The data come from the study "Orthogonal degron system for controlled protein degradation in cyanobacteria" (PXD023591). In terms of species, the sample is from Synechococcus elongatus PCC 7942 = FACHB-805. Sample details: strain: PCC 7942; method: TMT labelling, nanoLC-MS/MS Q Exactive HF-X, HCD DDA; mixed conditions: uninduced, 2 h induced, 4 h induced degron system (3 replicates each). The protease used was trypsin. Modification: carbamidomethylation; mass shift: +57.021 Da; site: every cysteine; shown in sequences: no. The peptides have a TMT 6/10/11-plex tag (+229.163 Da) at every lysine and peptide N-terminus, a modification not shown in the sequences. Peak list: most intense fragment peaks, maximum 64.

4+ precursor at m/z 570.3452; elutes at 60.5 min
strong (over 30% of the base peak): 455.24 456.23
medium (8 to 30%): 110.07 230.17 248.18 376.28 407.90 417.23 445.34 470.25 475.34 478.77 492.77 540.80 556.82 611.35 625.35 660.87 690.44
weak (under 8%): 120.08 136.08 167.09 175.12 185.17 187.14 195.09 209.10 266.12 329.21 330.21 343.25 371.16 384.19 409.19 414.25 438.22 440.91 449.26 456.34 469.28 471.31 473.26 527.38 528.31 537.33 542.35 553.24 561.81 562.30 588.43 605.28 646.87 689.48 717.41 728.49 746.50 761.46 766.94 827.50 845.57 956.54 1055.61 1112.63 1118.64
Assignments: 110.07 imm. H, 376.28 y_1, 475.34 y_2, 625.35 b_9²⁺, 660.87 b_10²⁺, 556.82 b_8²⁺, 230.17 cleaved tag, 478.77 b_6²⁺, 417.23 b_9³⁺, 690.44 b_4, 746.50 y_5, 588.43 y_3, 527.38 b_3, 414.25 b_5²⁺, 1112.63 b_8, 528.31 b_7²⁺, 136.08 imm. Y, 440.91 b_10³⁺, 956.54 b_6, 845.57 y_6, 717.41 b_11²⁺, 343.25 b_1, 167.09 int GH-CO, 1055.61 b_7, 689.48 y_4, 728.49 y_5-H2O, 456.34 b_2, 266.12 int GHA, 827.50 b_5, 195.09 int GH, 471.31 y_7-NH3²⁺, 209.10 int HA, 766.94 b_12²⁺
Suggested sequence: LIAYHEVGHAIVGTLVK - high
Modified residues: only the fixed ones; Theoretical neutral mass: 2277.3615 Da; Precursor mass error: -4.3 ppm; Cleavages seen: 16 of 16; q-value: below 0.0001; Source protein: ATP-dependent zinc metalloprotease FtsH (ftsH, Q31PP7); Protein positions: 431-447; Taxon: Synechococcus elongatus; Measured neutral mass: 2277.352 Da